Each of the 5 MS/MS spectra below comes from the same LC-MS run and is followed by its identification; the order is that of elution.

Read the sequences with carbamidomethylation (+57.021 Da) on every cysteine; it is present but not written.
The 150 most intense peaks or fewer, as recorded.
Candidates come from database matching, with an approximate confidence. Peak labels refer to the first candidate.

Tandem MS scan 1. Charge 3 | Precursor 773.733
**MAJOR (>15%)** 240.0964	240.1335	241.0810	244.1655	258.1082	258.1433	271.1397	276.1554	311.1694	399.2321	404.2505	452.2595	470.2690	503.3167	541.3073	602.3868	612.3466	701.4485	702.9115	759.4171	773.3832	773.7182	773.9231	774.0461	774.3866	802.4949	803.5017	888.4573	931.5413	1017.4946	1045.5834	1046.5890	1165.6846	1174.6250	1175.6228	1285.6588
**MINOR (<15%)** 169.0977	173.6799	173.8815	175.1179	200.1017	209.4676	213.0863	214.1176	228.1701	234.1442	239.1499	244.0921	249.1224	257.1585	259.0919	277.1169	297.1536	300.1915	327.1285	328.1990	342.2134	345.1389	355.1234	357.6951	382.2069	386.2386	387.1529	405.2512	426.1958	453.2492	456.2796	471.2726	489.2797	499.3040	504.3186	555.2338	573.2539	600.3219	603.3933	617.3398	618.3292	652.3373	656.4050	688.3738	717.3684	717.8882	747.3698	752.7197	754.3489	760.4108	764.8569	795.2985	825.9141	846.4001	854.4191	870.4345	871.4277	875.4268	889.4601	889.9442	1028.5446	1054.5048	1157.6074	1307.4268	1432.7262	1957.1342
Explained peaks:
276.1554: y2 +EK
404.2505: y3 +K
503.3167: y4 +V
602.3868: y5 +V
701.4485: y6 +V
802.4949: y7 +T
931.5413: y8 +E
1045.5834: y9 +N
1174.6250: y10 +E
854.4191: y14^2
889.9442: y15^2 +A
271.1397: b3 +AAQ
399.2321: b4 +K
470.2690: b5 +A
541.3073: b6 +A
612.3466: b7 +A
759.4171: b8 +F
888.4573: b9 +E
1017.4946: b10 +E
258.1433: y2-H2O
386.2386: y3-H2O
1028.5446: y9-NH3
1157.6074: y10-NH3
1285.6588: y11-NH3
382.2069: b4-NH3
452.2595: b5-H2O
453.2492: b5-NH3
870.4345: b9-H2O
871.4277: b9-NH3
200.1017: internal AQ
214.1176: internal AAA
228.1701: internal VK
240.0964: internal EQ-H2O
241.0810: internal EE-H2O
244.0921: internal EN
249.1224: internal FE-CO
257.1585: internal QK
258.1082: internal EQ
259.0919: internal EE
277.1169: internal FE
300.1915: internal TVV
327.1285: internal NET-H2O
328.1990: internal AQK
342.2134: internal KAAA
345.1389: internal NET
456.2796: internal VVKE
405.2512: y3 M+1
471.2726: b5 M+1
504.3186: y4 M+1
603.3933: y5 M+1
803.5017: y7 M+1
889.4601: b9 M+1
1046.5890: y9 M+1
1175.6228: y10 M+1
Sequence: AAQKAAAFEEQENETVVVKEK
Confidence: confident, 99%
Could also be: nothing close
Theoretical neutral mass: 2318.1754 Da; Intensity explained: 65%; Backbone bonds with an ion: 17 of 20; Observed mass: 2318.177 Da

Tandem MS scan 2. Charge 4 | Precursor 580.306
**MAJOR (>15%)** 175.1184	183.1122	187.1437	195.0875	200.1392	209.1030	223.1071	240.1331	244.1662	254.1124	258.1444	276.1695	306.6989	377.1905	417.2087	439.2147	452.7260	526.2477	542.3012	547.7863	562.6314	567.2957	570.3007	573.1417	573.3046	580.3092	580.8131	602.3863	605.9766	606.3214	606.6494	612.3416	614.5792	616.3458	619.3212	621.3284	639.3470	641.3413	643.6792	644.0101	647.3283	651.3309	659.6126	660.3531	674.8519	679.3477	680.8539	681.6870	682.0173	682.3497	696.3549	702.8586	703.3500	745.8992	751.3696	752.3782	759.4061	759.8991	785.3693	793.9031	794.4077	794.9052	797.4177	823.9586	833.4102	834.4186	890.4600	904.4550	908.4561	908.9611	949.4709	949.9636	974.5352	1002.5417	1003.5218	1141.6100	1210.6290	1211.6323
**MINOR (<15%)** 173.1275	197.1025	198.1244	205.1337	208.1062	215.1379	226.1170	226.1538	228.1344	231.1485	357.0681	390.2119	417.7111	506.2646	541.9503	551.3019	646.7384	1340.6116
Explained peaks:
439.2147: y3 +YEK
526.2477: y4 +S
696.3549: y6 +GL
833.4102: y7 +H
417.2087: y7^2
904.4550: y8 +A
452.7260: y8^2
621.3284: y11^2 +SLH
702.8586: y12^2 +Y
751.3696: y13^2 +P
908.4561: y16^2 +ASR
605.9766: y16^3
643.6792: y17^3 +L
276.1695: b2 +FK
390.2119: b3 +N
639.3470: b11^2
681.6870: b18^3
258.1444: y2-H2O
417.7111: y7^2 M+1
644.0101: y17^3 M+1
682.0173: b18^3 M+1
682.3497: b18^3 M+2
834.4186: y7 M+1
908.9611: y16^2 M+1
Sequence: FKNLASRPYSLHAHGLSYEK
Confidence: confident, 99%
Could also be: nothing close
Theoretical neutral mass: 2317.1967 Da; Intensity explained: 37%; Backbone bonds with an ion: 13 of 19; Observed mass: 2317.195 Da

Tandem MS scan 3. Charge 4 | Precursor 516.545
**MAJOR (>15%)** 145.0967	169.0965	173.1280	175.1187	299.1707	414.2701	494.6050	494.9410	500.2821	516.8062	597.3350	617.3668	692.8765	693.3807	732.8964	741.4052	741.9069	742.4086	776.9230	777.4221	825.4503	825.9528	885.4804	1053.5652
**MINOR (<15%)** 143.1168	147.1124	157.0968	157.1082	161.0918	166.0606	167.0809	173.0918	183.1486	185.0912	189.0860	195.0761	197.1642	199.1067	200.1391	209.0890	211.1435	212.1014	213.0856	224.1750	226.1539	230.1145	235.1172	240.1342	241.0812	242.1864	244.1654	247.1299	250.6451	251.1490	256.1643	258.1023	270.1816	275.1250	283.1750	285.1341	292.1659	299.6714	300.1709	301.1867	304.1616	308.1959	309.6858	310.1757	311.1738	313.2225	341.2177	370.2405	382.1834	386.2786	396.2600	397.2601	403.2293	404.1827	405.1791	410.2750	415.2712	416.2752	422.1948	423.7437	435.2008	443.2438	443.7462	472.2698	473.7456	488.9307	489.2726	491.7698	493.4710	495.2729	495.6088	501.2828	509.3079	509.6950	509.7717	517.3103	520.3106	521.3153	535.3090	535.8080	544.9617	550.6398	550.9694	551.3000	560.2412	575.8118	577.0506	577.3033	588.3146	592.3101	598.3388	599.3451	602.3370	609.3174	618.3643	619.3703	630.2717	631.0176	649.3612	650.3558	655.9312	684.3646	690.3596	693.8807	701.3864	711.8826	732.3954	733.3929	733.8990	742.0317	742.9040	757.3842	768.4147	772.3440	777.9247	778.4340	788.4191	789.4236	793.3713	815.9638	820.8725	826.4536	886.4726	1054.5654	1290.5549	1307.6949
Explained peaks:
175.1187: y1 +R
403.2293: y3 +LD
500.2821: y4 +P
250.6451: y4^2
597.3350: y5 +P
299.1707: y5^2
535.3090: y9^2
649.3612: y11^2 +ID
692.8765: y12^2 +S
741.4052: y13^2 +P
494.6050: y13^3
776.9230: y14^2 +A
825.4503: y15^2 +P
550.6398: y15^3
173.0918: b2 +TA
301.1867: b3 +K
414.2701: b4 +L
256.1643: b5^2 +P
157.1082: y1-H2O
684.3646: y12-NH3^2
732.3954: y13-H2O^2
732.8964: y13-NH3^2
768.4147: y14-NH3^2
283.1750: b3-H2O
396.2600: b4-H2O
489.2726: b10-NH3^2
145.0967: a2
386.2786: a4
157.0968: internal PS-CO
161.0918: internal ST-CO
167.0809: internal PS-H2O
169.0965: internal PA
183.1486: internal LP-CO
185.0912: internal PS
189.0860: internal ST
200.1391: internal AK
211.1435: internal LP
226.1539: internal KP
242.1864: internal KL
308.1959: internal PPL
313.2225: internal AKL
410.2750: internal AKLP
251.1490: y4^2 M+1
299.6714: y5^2 M+1
300.1709: y5^2 M+2
397.2601: b4-H2O M+1
415.2712: b4 M+1
416.2752: b4 M+2
494.9410: y13^3 M+1
495.2729: y13^3 M+2
495.6088: y13^3 M+3
501.2828: y4 M+1
535.8080: y9^2 M+1
550.9694: y15^3 M+1
551.3000: y15^3 M+2
598.3388: y5 M+1
599.3451: y5 M+2
693.3807: y12^2 M+1
693.8807: y12^2 M+2
733.3929: y13-NH3^2 M+1
733.8990: y13-NH3^2 M+2
741.9069: y13^2 M+1
742.4086: y13^2 M+2
742.9040: y13^2 M+3
777.4221: y14^2 M+1
777.9247: y14^2 M+2
825.9528: y15^2 M+1
826.4536: y15^2 M+2
Sequence: TAKLPAPSIDRSTKPPLDR
Confidence: confident, 99%
Could also be: nothing close
Theoretical neutral mass: 2062.1535 Da; Intensity explained: 71%; Backbone bonds with an ion: 12 of 18; Observed mass: 2062.151 Da

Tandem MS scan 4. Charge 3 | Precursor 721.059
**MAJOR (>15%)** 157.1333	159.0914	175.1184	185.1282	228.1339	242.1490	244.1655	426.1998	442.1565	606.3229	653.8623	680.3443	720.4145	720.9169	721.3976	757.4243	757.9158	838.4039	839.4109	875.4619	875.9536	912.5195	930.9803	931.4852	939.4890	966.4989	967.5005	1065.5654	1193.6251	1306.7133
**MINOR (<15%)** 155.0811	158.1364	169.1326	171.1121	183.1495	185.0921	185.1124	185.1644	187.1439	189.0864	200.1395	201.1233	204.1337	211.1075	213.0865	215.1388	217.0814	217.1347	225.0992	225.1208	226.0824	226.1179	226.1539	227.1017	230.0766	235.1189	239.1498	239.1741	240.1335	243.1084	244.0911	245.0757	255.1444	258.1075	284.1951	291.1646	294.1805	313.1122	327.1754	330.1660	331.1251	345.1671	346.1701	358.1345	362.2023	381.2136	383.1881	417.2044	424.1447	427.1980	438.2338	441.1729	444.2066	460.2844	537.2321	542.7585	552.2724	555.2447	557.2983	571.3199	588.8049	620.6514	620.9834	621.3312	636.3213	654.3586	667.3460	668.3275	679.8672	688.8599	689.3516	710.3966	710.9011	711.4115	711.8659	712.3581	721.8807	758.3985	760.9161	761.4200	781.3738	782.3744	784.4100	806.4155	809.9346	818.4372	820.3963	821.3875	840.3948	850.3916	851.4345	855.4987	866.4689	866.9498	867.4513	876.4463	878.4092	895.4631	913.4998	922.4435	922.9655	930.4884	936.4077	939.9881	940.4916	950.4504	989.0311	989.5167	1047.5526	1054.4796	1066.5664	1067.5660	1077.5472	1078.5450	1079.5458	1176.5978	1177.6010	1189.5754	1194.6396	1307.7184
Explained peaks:
294.1805: y2 +FK
381.2136: y3 +S
438.2338: y4 +G
552.2724: y5 +N
680.3443: y7 +GA
781.3738: y8 +T
838.4039: y9 +G
966.4989: y10 +K
1065.5654: y11 +V
1193.6251: y12 +Q
1306.7133: y13 +L
653.8623: y13^2
710.3966: y14^2 +L
760.9161: y15^2 +T
818.4372: y16^2 +D
875.4619: y17^2 +N
939.4890: y18^2 +Q
989.0311: y19^2 +V
185.1282: b2 +AL
284.1951: b3 +V
211.1075: y4-NH3^2
820.3963: y9-H2O
821.3875: y9-NH3
1047.5526: y11-H2O
1176.5978: y12-NH3
588.8049: y12-NH3^2
809.9346: y16-NH3^2
866.4689: y17-H2O^2
866.9498: y17-NH3^2
930.4884: y18-H2O^2
930.9803: y18-NH3^2
157.1333: a2
187.1439: internal TL-CO
189.0864: internal DT-CO
200.1395: internal VQ-CO
215.1388: internal TL
217.0814: internal DT
228.1339: internal VQ
230.0766: internal ND
242.1490: internal LQ
243.1084: internal QN
313.1122: internal NDT-H2O
330.1660: internal DTL
331.1251: internal NDT
358.1345: internal QND
444.2066: internal NDTL
158.1364: a2 M+1
654.3586: y13^2 M+1
710.9011: y14^2 M+1
761.4200: y15^2 M+1
782.3744: y8 M+1
839.4109: y9 M+1
931.4852: y18-NH3^2 M+1
939.9881: y18^2 M+1
940.4916: y18^2 M+2
967.5005: y10 M+1
1066.5664: y11 M+1
1067.5660: y11 M+2
1177.6010: y12-NH3 M+1
1307.7184: y13 M+1
Sequence: ALVQNDTLLQVKGTGANGSFK
Confidence: confident, 99%
Could also be: nothing close
Theoretical neutral mass: 2160.1539 Da; Intensity explained: 54%; Backbone bonds with an ion: 17 of 20; Observed mass: 2160.155 Da

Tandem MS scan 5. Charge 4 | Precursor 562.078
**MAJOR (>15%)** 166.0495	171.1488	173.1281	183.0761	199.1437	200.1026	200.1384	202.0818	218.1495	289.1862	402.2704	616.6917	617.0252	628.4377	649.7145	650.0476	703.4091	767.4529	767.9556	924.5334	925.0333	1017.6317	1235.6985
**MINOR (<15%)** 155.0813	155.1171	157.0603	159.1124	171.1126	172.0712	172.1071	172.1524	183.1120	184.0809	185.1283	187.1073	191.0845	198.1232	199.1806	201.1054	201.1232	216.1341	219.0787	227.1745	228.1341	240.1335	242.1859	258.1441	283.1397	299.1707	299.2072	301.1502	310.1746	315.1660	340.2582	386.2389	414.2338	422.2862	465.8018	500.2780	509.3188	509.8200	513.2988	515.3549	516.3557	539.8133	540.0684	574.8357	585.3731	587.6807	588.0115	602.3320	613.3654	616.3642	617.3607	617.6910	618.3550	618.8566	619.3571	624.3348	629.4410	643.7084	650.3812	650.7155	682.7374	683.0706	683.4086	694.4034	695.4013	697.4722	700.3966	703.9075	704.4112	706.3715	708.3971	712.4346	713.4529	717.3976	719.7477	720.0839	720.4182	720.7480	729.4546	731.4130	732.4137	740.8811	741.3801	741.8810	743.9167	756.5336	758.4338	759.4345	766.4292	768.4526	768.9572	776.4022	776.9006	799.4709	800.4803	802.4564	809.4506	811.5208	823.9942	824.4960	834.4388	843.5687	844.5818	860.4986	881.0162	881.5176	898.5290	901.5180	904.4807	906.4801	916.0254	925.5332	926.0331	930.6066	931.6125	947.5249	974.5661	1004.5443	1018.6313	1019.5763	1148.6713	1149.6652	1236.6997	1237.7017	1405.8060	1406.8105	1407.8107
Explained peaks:
218.1495: y2 +AK
289.1862: y3 +A
402.2704: y4 +L
515.3549: y5 +L
628.4377: y6 +L
756.5336: y7 +K
843.5687: y8 +S
422.2862: y8^2
465.8018: y9^2 +S
1017.6317: y10 +S
509.3188: y10^2
1148.6713: y11 +M
574.8357: y11^2
1235.6985: y12 +S
618.3550: y12^2
1405.8060: y14 +GI
703.4091: y14^2
767.4529: y15^2 +K
823.9942: y16^2 +L
881.0162: y17^2 +N
587.6807: y17^3
924.5334: y18^2 +S
616.6917: y18^3
649.7145: y19^3 +V
682.7374: y20^3 +V
200.1026: b2 +AQ
299.1707: b3 +V
700.3966: b21^3
200.1384: y2-H2O
201.1232: y2-NH3
694.4034: y14-H2O^2
916.0254: y18-NH3^2
183.0761: b2-NH3
172.1071: a2
159.1124: internal VS-CO
171.1126: internal GI
171.1488: internal VV-CO
185.1283: internal LA
187.1073: internal VS
191.0845: internal SM-CO
198.1232: internal SK-H2O
199.1437: internal VV
199.1806: internal LL-CO
202.0818: internal SN
216.1341: internal SK
219.0787: internal SM
227.1745: internal LL
228.1341: internal QV
240.1335: internal GIS-H2O
242.1859: internal LK
258.1441: internal GIS
283.1397: internal VSN-H2O
299.2072: internal LKG
301.1502: internal VSN
315.1660: internal SNL
340.2582: internal LLL
386.2389: internal KGIS
414.2338: internal QVVS
172.1524: internal VV-CO M+1
184.0809: b2-NH3 M+1
201.1054: b2 M+1
509.8200: y10^2 M+1
516.3557: y5 M+1
588.0115: y17^3 M+1
617.0252: y18^3 M+1
617.3607: y18^3 M+2
617.6910: y18^3 M+3
618.8566: y12^2 M+1
619.3571: y12^2 M+2
629.4410: y6 M+1
650.0476: y19^3 M+1
650.3812: y19^3 M+2
650.7155: y19^3 M+3
683.0706: y20^3 M+1
683.4086: y20^3 M+2
703.9075: y14^2 M+1
704.4112: y14^2 M+2
767.9556: y15^2 M+1
768.4526: y15^2 M+2
768.9572: y15^2 M+3
824.4960: y16^2 M+1
881.5176: y17^2 M+1
925.0333: y18^2 M+1
925.5332: y18^2 M+2
926.0331: y18^2 M+3
1018.6313: y10 M+1
1149.6652: y11 M+1
1236.6997: y12 M+1
1237.7017: y12 M+2
1406.8105: y14 M+1
1407.8107: y14 M+2
Sequence: AQVVSNLKGISMSSSKLLLAAK
Confidence: confident, 99%
Could also be: nothing close
Theoretical neutral mass: 2244.2875 Da; Intensity explained: 77%; Backbone bonds with an ion: 19 of 21; Observed mass: 2244.283 Da

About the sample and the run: The sample analysed here came from Homo sapiens. The sample: clinical group: rheumatoid arthritis; material: CD14+ monocytes; method: LC-MS/MS Q Exactive. Digestion: trypsin. Fragmentation method: HCD.